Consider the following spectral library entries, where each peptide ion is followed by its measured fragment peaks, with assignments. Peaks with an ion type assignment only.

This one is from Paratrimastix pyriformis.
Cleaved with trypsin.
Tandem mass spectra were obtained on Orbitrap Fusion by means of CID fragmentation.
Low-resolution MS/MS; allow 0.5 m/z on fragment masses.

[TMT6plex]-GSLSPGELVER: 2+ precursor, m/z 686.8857
1199.6 <59> (b10 isotope)
1198.7 <563> (b10)
1086.7 <169> (y10)
1069.6 <318> (b9)
999.6 <172> (y9)
970.5 <345> (b8)
886.4 <365> (y8)
857.4 <862> (b7)
829.4 <65> (a7)
799.4 <594> (y7)
782.4 <59> (y7-17)
728.3 <132> (b6)
702.4 <61> (y6)
677.9 <999> (p-18^2)
645.3 <45> (y5)
574.3 <776> (b4)
556.3 <175> (b4-18)
546.3 <84> (a4)
516.3 <562> (y4)
487.4 <325> (b3)
459.3 <109> (a3)
374.2 <207> (b2)
287.2 <133> (b1)
Match probability: 0.99

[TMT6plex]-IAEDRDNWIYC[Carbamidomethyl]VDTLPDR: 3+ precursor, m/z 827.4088
1552.8 <29> (y12 isotope)
1551.8 <30> (y12)
1342.8 <25> (b9)
1251.6 <21> (y10)
1139.6 <74> (y9 isotope)
1138.5 <95> (y9)
1047.9 <127> (b15^2)
1027.6 <18> (b7-17 isotope)
1026.4 <52> (b7-17)
991.4 <126> (b14^2)
982.4 <102> (b14-17^2 or b14-18^2)
975.5 <69> (y8)
969.8 <283> (y15^2)
940.9 <999> (b13^2)
929.4 <20> (b6)
912.4 <198> (b6-17 or y14^2)
816.2 <19> (y7 isotope)
815.4 <40> (y7)
753.6 <99> (b10^2)
716.3 <55> (y6)
672.1 <135> (b9^2)
659.3 <35> (b4 isotope)
658.2 <168> (b4)
615.5 <78> (b8^2)
602.4 <165> (y5 isotope)
601.3 <491> (y5)
544.3 <23> (b3 isotope)
543.3 <102> (b3)
500.3 <20> (y4)
465.4 <94> (b6^2)
387.2 <51> (y3)
370.2 <52> (y3-17)
343.3 <31> (b1)
Match probability: 0.99

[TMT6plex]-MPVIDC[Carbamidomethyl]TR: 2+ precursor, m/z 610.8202
1046.6 <41> (b7)
945.5 <40> (b6)
860.5 <999> (y7)
786.5 <48> (b5 isotope)
785.4 <573> (b5)
670.4 <110> (b4)
664.3 <42> (y5)
601.9 <111> (p-18^2)
557.3 <97> (b3)
551.2 <41> (y4)
539.2 <21> (b3-18)
437.0 <40> (y3 isotope)
436.2 <520> (y3)
419.2 <26> (y3-17)
361.3 <390> (b1)
333.3 <210> (a1)
175.1 <15> (y1)
Match probability: 0.99